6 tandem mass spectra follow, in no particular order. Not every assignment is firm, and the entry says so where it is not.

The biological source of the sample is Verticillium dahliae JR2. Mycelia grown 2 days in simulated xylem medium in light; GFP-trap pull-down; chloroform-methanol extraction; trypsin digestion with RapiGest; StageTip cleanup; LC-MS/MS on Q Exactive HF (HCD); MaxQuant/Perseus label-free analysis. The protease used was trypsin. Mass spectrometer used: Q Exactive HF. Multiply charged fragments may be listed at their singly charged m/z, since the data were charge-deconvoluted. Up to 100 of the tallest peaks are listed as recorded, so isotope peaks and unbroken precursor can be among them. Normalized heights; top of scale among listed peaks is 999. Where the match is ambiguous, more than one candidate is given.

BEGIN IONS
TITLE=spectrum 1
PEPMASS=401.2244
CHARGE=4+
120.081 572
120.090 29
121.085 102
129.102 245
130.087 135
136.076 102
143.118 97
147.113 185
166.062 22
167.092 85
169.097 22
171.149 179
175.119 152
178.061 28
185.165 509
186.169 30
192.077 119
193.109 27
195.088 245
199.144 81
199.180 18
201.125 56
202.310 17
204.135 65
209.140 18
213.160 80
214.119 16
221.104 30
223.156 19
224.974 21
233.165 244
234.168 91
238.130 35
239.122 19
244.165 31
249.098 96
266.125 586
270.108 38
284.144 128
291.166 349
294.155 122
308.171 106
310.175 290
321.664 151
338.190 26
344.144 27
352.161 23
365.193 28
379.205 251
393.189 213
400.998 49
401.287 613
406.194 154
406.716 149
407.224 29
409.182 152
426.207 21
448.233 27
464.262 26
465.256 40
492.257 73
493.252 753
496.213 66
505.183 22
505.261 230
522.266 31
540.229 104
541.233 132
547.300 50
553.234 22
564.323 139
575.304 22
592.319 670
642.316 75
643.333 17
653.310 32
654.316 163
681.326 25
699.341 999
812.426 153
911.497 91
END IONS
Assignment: [+57.0215]-AHINVVVIGHVDSGK, fair, 65%; or AH[+57.0215]INVVVIGHVDSGK, speculative, 5%
Peak identities (first sequence):
ion	m/z
y7	699.341
b4	493.252
b5	592.319
b2	266.125
int(VI-CO)	185.165
y3	291.166
b3	379.205
y1-H2O	129.102
y4-NH3^2	195.088
y5	505.261
y1	147.113
int(VV-CO)	171.149
y4	406.194
y8	812.426
int(GHVD)	409.182
y6^2	321.664
y8^2	406.716
a5	564.323
y1-NH3	130.087
int(GHV)	294.155
int(IGH)	308.171
y9	911.497
int(VV)	199.144
int(VI)	213.160
y6	642.316
y2	204.135
a4	465.256
a2	238.130
int(VI-CO) isotope	186.169
int(HIN)	365.193
int(HINV)	464.262
y7-H2O	681.326
int(HVD)	352.161
int(NV)	214.119

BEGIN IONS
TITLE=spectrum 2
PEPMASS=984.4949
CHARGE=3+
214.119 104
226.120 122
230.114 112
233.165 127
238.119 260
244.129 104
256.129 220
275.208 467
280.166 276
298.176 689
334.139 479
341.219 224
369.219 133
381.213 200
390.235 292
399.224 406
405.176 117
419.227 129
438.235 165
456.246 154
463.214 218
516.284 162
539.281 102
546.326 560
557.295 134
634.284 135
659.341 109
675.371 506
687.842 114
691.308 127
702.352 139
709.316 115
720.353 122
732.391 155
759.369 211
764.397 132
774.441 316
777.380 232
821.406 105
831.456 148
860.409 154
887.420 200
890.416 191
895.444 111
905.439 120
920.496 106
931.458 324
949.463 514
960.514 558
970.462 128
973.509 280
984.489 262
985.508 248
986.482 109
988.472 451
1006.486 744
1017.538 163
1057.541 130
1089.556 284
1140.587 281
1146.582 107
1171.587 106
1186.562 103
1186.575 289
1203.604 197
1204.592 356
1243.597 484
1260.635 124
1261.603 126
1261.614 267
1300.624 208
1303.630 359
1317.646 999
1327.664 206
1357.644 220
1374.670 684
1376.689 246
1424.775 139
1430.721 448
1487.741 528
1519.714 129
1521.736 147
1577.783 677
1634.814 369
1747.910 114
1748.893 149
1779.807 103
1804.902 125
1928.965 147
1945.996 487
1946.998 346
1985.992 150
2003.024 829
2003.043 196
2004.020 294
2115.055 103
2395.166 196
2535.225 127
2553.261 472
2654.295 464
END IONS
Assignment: unknown

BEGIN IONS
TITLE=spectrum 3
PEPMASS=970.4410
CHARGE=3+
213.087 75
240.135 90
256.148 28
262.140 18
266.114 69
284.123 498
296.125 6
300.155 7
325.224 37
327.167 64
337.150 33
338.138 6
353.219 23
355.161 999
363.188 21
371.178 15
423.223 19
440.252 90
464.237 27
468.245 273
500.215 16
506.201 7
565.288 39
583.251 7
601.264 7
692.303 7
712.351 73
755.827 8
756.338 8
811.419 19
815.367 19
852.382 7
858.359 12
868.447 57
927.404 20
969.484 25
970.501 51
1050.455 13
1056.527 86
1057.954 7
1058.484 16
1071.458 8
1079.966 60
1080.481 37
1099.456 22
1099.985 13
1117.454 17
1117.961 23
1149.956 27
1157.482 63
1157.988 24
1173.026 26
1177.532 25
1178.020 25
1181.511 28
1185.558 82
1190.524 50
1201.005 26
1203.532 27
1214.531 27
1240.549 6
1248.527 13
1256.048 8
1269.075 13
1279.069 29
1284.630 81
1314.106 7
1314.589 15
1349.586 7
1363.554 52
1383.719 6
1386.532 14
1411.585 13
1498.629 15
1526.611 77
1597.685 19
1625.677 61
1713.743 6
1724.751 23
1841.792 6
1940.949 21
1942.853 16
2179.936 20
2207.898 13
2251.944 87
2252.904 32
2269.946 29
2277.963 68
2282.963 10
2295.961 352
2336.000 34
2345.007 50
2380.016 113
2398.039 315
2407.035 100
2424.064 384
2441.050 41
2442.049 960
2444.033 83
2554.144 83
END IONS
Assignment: DPAAIPWSETGAEYVVESTGVFTTTDK with a potassium ion in place of a proton (+37.956 Da) (unlocalised), good, 90%
Peak identities:
ion	m/z
b4	355.161
y22	2442.049
b3	284.123
y22-H2O	2424.064
b5	468.245
int(PAA)	240.135
a5	440.252
y10	1056.527
y11	1185.558
y12	1284.630
b14	1526.611
b2	213.087
y6	712.351
b3-H2O	266.114
a4	327.167
b15	1625.677
y20^2	1079.966
y8	868.447
b13	1363.554
b22	2345.007
b6	565.288
b4-H2O	337.150
y4	464.237
y21^2	1173.026
b16	1724.751
int(PAAI)	353.219
y3	363.188
b21-H2O	2179.936
a15	1597.685
y7	811.419
y2	262.140
int(PWSE)	500.215
y18	1942.853
a14	1498.629
y23-H2O^2	1269.075
y20-NH3^2	1071.458
int(PWSET)	601.264
y15	1713.743
y17	1841.792
y13	1383.719

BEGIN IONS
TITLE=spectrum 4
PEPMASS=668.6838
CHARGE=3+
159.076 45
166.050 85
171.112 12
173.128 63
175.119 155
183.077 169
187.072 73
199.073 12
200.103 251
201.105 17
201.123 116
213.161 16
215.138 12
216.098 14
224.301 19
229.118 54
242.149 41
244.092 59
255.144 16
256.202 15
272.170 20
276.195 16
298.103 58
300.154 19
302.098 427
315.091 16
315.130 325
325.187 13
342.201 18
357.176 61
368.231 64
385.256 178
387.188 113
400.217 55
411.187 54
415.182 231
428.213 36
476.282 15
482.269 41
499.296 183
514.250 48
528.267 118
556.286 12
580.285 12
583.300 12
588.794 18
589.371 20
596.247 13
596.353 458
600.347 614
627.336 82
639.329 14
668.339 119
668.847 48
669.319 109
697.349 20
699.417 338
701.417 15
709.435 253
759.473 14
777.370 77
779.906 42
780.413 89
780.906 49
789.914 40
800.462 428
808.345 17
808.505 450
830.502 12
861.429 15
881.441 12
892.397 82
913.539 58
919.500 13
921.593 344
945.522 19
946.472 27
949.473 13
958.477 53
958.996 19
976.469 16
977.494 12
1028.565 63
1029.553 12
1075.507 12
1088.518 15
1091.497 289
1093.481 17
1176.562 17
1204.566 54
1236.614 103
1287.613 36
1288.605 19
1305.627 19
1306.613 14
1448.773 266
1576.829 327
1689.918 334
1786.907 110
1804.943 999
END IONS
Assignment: AQDIQLVADDLTVTNPIR plus a sodium ion in place of a proton (+21.982 Da), site not determined, good, 90%
Source protein: Enolase (BJF96_g7533, A0A2J8FR21)
Peak identities:
ion	m/z
y16	1804.943
y5	600.347
y7	800.462
y6	699.417
y15	1689.918
y14	1576.829
b3	315.130
b10	1091.497
y13	1448.773
b2	200.103
y4	499.296
y3	385.256
b2-NH3	183.077
y1	175.119
int(TV)	201.123
y11	1236.614
y14-NH3^2	780.413
y3-NH3	368.231
int(TV-CO)	173.128
y9	1028.565
int(QDI)	357.176
int(QD)	244.092
y8	913.539
b3-NH3	298.103
a4	400.217
int(DI)	229.118
b4-NH3	411.187
y14-H2O^2	779.906
y4-NH3	482.269
int(IQ)	242.149
b4	428.213
b12-H2O	1287.613
b12	1305.627
b2 isotope	201.105
b9	976.469
int(LV)	213.161
int(TN)	216.098
int(NPI)	325.187
y10^2	583.300
int(VA)	171.112
int(LT)	215.138

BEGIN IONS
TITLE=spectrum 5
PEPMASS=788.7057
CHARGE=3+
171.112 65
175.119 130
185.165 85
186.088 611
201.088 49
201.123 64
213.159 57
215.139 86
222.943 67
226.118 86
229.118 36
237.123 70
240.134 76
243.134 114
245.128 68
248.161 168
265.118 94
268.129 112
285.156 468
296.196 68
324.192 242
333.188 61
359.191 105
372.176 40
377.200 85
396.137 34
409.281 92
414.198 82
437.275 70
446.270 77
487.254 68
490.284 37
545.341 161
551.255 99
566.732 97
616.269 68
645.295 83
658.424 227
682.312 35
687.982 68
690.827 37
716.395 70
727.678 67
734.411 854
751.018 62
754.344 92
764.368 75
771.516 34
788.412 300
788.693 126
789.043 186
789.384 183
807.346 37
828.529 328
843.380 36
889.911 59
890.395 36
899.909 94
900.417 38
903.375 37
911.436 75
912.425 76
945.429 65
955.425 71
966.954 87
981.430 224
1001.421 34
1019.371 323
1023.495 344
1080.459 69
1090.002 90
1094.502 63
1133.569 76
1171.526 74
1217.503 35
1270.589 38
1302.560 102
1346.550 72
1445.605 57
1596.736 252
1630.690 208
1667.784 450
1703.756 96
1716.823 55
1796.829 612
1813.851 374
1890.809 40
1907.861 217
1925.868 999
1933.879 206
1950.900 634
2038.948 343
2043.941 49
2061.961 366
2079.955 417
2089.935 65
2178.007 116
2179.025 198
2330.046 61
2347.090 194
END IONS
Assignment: NAVEHSDVEIVAVNDPFIETK plus a calcium ion in place of two protons (+37.947 Da), site not determined, good, 90%
Source protein: Glyceraldehyde-3-phosphate dehydrogenase (BJF96_g223, A0A2J8EG89)
Peak identities:
ion	m/z
y6	734.411
y17	1950.900
y16-NH3	1796.829
b2	186.088
b3	285.156
y18	2079.955
y16	1813.851
y18-H2O	2061.961
b9	1019.371
b15	1630.690
y17-NH3	1933.879
y19	2179.025
y2	248.161
int(EI)	243.134
b3-NH3	268.129
y3-H2O	359.191
b12	1302.560
b5	551.255
b10^2	566.732
y19^2	1090.002
y17-H2O^2	966.954
int(EI-CO)	215.139
y3	377.200
int(IV-CO)	185.165
b4	414.198
y10	1133.569
y6-H2O	716.395
b11^2	616.269
int(PF)	245.128
int(PFIE)	487.254
int(AV)	171.112
int(VE-CO)	201.123
int(IV)	213.159
b15-NH3^2	807.346
y4	490.284
int(VE)	229.118
b7^2	396.137

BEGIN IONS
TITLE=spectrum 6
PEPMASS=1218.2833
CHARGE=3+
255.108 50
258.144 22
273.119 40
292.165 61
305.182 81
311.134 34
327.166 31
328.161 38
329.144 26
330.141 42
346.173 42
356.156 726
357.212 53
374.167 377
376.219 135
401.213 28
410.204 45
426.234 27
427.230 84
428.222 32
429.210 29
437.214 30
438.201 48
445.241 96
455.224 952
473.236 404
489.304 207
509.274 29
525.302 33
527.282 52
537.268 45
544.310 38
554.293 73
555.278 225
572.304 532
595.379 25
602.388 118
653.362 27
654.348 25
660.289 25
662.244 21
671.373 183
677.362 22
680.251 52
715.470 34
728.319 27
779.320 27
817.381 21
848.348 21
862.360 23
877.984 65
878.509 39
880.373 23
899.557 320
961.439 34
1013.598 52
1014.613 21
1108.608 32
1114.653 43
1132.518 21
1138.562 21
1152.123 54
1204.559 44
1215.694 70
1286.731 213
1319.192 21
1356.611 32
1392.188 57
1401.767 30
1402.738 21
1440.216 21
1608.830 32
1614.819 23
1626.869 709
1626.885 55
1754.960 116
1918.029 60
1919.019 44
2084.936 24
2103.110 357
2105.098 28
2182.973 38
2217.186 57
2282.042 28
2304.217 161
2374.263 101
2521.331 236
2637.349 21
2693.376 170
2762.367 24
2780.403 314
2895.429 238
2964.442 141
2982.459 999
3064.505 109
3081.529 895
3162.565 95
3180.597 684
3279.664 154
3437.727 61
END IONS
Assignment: [+57.0215]-ASGTVVVSDSGDFASIGQYKPQDATTNPSLILAASK, tentative, 60%
Peak identities:
ion	m/z
y29	2982.459
b5-H2O	455.224
y30	3081.529
b4-H2O	356.156
y16	1626.869
y31	3180.597
b6	572.304
b5	473.236
b4	374.167
y20	2103.110
y9	899.557
y27	2780.403
y28	2895.429
y24	2521.331
y13	1286.731
y5	489.304
b7	671.373
y26	2693.376
y32	3279.664
y29-H2O	2964.442
y4	376.219
y6	602.388
y17	1754.960
y30-NH3	3064.505
y23	2374.263
a5	445.241
y31-H2O	3162.565
y3	305.182
b6-H2O	554.293
y12	1215.694
y17^2	877.984
int(YK)	292.165
y34	3437.727
y18	1918.029
y22^2	1152.123
int(GTVV)	357.212
y10	1013.598
b3-H2O	255.108
y18 isotope	1919.019
y11	1114.653
a4	346.173
b3	273.119
a6	544.310
y7	715.470
y21^2	1108.608
y14	1401.767
b7-H2O	653.362
int(PSLILA)	595.379
int(GTV)	258.144
b12	1132.518